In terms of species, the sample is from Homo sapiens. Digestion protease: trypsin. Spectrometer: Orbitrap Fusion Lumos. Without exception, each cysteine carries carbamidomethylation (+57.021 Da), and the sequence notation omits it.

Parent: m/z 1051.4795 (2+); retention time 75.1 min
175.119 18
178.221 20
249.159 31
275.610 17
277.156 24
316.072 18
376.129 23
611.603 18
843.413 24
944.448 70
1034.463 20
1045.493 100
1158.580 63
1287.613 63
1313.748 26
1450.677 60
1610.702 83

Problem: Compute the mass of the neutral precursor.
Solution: A neutral mass of 2100.944 Da follows from (m/z − 1.00728) × 2.

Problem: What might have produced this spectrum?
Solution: LYSQCYELTTNEYVYR (0.99)

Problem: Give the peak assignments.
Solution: y1 = 175.119; a2 = 249.159; b2 = 277.156; int(SQC) = 376.129; y6 = 843.413; y7 = 944.448; y8 = 1045.493; y9 = 1158.580; y10 = 1287.613; y11 = 1450.677; y12 = 1610.702

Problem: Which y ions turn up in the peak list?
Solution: y1, y6, y7, y8, y9, y10, y11 and y12.

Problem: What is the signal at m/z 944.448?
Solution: Identity of m/z 944.448: y7 - the last 7 residues (TNEYVYR), charge 1+.

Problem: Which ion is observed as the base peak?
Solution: m/z 1045.493 corresponds to y8, i.e. the last 8 residues (TTNEYVYR), charge 1+.

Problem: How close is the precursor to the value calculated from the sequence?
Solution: The theoretical m/z is 1051.4804, which gives an error of -0.9 ppm.